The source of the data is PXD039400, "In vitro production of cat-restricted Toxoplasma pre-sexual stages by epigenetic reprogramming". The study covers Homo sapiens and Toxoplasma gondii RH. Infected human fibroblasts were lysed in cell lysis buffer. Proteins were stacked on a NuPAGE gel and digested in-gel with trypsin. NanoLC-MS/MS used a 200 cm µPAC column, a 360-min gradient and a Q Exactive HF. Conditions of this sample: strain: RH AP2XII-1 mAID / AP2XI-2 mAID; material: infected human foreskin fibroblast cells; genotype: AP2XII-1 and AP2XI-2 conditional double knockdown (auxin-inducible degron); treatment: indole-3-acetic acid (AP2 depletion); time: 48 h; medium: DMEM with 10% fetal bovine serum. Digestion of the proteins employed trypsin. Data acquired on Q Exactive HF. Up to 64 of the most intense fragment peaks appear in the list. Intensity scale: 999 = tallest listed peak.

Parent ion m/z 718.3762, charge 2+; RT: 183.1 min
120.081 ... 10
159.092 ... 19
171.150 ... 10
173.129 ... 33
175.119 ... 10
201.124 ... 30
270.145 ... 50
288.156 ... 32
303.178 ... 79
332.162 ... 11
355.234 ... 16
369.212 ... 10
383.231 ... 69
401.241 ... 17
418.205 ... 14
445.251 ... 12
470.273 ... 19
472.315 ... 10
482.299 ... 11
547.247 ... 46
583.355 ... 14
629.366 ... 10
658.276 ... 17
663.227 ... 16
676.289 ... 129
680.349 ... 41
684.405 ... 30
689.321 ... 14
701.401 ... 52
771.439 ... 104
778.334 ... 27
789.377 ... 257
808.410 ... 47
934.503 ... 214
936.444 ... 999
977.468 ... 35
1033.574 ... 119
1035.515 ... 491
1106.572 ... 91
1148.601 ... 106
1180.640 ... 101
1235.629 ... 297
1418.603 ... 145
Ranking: {"SLSLVFLEEDQR": "99%"}
Formula: C63H102N16O22
Matched intensity: 70%
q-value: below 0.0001
From protein: Uncharacterized protein (BN1205_038970, B9PXV0)
Location: 415-426
Organism: Toxoplasma gondii
Neutral mass: 1434.738 Da
Stretches of unproven order: S1-L2
Annotated peaks: 120.081 -> immonium F, 173.129 -> a2, 175.119 -> y1, 201.124 -> b2, 270.145 -> b3-H2O, 288.156 -> b3, 303.178 -> y2, 383.231 -> b4-H2O, 401.241 -> b4, 418.205 -> y3, 482.299 -> b5-H2O, 547.247 -> y4, 629.366 -> b6-H2O, 658.276 -> y5-H2O, 676.289 -> y5, 789.377 -> y6, 936.444 -> y7, 1035.515 -> y8, 1148.601 -> y9, 1235.629 -> y10